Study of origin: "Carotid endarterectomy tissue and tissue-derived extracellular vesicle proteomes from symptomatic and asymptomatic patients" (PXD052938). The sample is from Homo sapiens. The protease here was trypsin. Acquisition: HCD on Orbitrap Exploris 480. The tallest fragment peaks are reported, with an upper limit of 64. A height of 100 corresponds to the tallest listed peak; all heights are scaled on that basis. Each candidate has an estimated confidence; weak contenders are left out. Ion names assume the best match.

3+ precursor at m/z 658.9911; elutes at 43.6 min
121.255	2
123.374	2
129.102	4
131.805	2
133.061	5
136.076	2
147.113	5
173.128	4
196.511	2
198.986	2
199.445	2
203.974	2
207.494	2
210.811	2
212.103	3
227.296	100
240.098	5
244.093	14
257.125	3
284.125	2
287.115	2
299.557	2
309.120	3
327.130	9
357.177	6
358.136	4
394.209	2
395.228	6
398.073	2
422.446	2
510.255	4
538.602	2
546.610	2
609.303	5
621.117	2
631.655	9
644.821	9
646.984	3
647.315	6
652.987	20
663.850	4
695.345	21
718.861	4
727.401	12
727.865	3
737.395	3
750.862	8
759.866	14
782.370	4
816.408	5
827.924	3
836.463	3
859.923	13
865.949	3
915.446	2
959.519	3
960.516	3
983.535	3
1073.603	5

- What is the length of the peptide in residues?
  Length: 17 residues.

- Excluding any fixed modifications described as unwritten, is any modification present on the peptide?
  Modified: yes (oxidation on M8 and deamidation on N14).

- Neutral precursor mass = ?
  The expression (m/z − 1.00728) × 3 evaluates to 1973.951 Da.

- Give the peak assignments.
  129.102,y1-18
147.113,y1
240.098,b2-17
257.125,b2
327.130,b3-17
395.228,y3
510.255,y4
609.303,y10^2
644.821,y11^2
652.987,parent-18^3
695.345,y12^2
727.865,y13-64^2
737.395,y6
750.862,y13-18^2
759.866,y13^2
816.408,y14^2
827.924,y15-64^2
836.463,y7
859.923,y15^2
915.446,y16-17^2
983.535,y8

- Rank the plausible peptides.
  QQSLETAM[Oxidation]SFVARN[Deamidated]TFK
Estimated confidence: very high, 98%
Also possible: none found

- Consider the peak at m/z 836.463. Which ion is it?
  m/z 836.463 is y7: the last 7 residues (VARNTFK), charge 1+.

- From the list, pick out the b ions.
  b2.

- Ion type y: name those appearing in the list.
  y1, y3, y4, y6, y7, y8, y10, y11, y12, y13, y14 and y15.

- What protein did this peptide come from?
  Collagen alpha-3(VI) chain (COL6A3, P12111), residues 2484 to 2500.